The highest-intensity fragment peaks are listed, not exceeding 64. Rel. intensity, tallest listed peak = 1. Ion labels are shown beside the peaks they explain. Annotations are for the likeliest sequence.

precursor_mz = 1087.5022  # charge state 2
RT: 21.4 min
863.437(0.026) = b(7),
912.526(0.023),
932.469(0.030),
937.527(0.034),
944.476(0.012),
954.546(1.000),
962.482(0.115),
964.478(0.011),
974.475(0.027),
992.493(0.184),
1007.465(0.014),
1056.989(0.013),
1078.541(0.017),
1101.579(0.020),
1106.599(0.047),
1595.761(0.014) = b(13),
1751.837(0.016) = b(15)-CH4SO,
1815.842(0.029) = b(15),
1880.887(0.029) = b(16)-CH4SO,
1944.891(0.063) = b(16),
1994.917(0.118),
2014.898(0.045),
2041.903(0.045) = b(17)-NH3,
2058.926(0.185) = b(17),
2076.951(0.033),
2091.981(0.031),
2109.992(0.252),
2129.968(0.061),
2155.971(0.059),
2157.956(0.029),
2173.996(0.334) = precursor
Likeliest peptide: TPEERHLSKM[Oxidation]QQNGYENP (good, 90%)
Modifications: oxidation on M10 | Chemical formula: C90H140N28O33S | Precursor error: +1.8 ppm | Matched intensity: 25% | Cleavages seen: 5 of 17 | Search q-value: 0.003 | Protein's organism: Homo sapiens | Measured neutral mass: 2172.990 Da | Order taken from the database: T1-L7, S8-N13, G14-Y15

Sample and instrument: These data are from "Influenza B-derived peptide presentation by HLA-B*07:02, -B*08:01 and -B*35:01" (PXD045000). The sample is from Homo sapiens. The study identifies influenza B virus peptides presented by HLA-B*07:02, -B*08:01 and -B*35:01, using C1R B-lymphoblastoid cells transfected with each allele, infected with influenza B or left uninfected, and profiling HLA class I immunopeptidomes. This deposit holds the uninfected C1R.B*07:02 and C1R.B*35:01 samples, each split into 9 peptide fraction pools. Sample conditions: strain: C1R.B*07:02; material: B-lymphoblastoid cells; genotype: transfected with HLA-B*07:02; treatment: uninfected; extract: HLA class I peptides immunopurified with W6/32 antibody; fraction: pool 8. Undigested sample; no protease applied. Measurements were performed with Q Exactive as the instrument.